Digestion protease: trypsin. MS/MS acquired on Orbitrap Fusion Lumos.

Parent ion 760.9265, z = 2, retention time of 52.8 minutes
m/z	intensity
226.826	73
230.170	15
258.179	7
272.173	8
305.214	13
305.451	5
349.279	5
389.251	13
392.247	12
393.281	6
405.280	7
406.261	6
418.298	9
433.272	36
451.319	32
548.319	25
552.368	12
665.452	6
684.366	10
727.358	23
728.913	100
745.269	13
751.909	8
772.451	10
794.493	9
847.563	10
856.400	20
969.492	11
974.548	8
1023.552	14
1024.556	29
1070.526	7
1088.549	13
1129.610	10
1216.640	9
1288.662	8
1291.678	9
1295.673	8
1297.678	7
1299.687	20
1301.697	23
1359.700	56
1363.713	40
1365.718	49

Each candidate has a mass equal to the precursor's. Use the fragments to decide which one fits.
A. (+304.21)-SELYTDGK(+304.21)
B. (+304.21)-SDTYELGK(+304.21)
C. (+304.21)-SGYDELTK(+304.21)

Answer: C

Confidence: 0.99
What each peak is:
m/z 305.214: cleaved tag
m/z 392.247: b1
m/z 451.319: y1
m/z 552.368: y2
m/z 665.452: y3
m/z 727.358: b4
m/z 794.493: y4
m/z 856.400: b5
m/z 969.492: b6
m/z 1070.526: b7
m/z 1129.610: y7